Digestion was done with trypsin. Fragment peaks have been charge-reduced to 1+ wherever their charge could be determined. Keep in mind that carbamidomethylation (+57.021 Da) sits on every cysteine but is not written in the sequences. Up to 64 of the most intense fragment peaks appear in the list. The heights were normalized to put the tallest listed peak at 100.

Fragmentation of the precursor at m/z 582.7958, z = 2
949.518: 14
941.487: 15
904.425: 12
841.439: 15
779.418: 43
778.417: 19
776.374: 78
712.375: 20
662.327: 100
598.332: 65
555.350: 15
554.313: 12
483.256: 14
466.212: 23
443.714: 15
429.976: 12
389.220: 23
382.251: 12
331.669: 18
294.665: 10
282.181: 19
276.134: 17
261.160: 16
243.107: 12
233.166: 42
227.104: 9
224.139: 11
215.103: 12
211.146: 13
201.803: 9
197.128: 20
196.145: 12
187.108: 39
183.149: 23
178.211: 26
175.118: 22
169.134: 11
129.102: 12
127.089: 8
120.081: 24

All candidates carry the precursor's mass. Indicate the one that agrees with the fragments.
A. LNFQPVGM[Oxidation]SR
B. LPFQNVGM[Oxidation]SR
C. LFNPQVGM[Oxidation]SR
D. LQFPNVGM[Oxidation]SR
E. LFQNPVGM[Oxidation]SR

LFQNPVGM[Oxidation]SR (E). The b and y ion matches total 4 for A, 3 for B, 4 for C, 4 for D and 8 for E.

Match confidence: confident, 98%
Ion assignments: 120.08 = immonium F, 169.13 = PV-CO internal, 175.12 = y1, 197.13 = PV internal, 233.17 = a2, 243.11 = QN internal, 261.16 = b2, 276.13 = FQ internal, 331.67 = y6^2+, 389.22 = b3, 443.71 = y8-H2O^2+, 466.21 = y4, 598.33 = y6-CH4SO, 662.33 = y6, 712.38 = y7-CH4SO, 776.37 = y7, 904.43 = y8